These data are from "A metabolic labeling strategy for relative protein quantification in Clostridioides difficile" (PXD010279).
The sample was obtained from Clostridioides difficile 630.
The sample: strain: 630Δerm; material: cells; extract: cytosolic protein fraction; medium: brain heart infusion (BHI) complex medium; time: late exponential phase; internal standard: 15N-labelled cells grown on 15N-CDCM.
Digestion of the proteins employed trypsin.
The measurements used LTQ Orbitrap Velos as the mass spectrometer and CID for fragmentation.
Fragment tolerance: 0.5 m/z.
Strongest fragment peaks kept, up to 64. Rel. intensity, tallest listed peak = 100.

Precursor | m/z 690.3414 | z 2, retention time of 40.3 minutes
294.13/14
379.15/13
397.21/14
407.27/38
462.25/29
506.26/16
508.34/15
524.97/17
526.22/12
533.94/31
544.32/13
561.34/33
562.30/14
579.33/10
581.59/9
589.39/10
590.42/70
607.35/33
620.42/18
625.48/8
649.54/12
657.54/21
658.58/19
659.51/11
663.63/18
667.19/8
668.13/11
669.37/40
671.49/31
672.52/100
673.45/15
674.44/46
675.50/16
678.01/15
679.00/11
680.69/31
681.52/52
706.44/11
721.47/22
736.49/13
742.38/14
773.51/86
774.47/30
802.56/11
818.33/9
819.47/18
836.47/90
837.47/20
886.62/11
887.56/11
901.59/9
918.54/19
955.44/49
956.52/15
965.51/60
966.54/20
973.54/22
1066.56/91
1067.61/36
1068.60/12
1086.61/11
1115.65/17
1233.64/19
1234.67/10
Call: EAITEDTNVLM[+15.9949]K
Reliability: 0.99
PTMs: oxidation on M11; Formula: C57H98N14O23S; Monoisotopic mass: 1378.6650 Da; Bond coverage: 10 of 11; Protein: L-seryl-tRNA(Sec) selenium transferase (selA, Q182I2); Taxon: Clostridioides difficile; Neutral mass: 1378.668 Da; Residues the ladder does not order: E1-A2
Ion assignments:
y9+ 1066.56
y7+ 836.47
y10++ 590.42
y8+ 965.51
precursor-H2O++ 681.52
b9-H2O+ 955.44
y3+ 407.27
y9+ isotope 1067.61
y9++ 533.94
b9+ 973.54
y6+ 721.47
y8+ isotope 966.54
y7+ isotope 837.47
b11+ 1233.64
y7-NH3+ 819.47
y5+ 620.42
y4+ 506.26
b9-H2O+ isotope 956.52
y2+ 294.13
b4-H2O+ 397.21
b7-H2O+ 742.38
b5+ 544.32
b10+ 1086.61
b11+ isotope 1234.67